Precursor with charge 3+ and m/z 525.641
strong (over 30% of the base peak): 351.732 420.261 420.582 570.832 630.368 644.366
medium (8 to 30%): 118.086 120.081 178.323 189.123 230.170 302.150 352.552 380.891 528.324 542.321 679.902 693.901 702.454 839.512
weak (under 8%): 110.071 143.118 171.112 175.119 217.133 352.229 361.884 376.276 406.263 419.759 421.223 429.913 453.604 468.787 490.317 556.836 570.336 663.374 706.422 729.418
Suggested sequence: (+229.16)-K(+229.16)DHPFGFVAV
Match confidence: 99%
PTMs: a TMT 6/10/11-plex tag on the N-terminus and a TMT 6/10/11-plex tag on K1
Monoisotopic mass: 1573.9022 Da
Matched intensity: 60%
Bonds covered: 8 of 9
Protein: SUMO-conjugating enzyme UBC9 (UBE2I, P63279)
Protein positions: 18-27
Observed mass: 1573.901 Da
Order taken from the database: K1-D2
Assignments: y1 +V = 118.086; y2 +A = 189.123; b2 +(+229.16)-K(+229.16)D = 702.454; b2²⁺ = 351.732; b3 +H = 839.512; b3²⁺ = 420.261; b4²⁺ +P = 468.787; b5²⁺ +F = 542.321; b6²⁺ +G = 570.832; b7²⁺ +F = 644.366; b8²⁺ +V = 693.901; b9²⁺ +A = 729.418; y2-H2O = 171.112; int. PFG = 302.150; immonium H = 110.071; immonium F = 120.081; whole tag = 230.170

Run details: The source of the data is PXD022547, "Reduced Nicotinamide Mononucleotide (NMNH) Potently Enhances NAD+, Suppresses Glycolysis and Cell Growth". Derived from Homo sapiens. The sample: material: cultured cells. The protease here was trypsin. The measurements used Orbitrap Fusion Lumos as the mass spectrometer and HCD for fragmentation.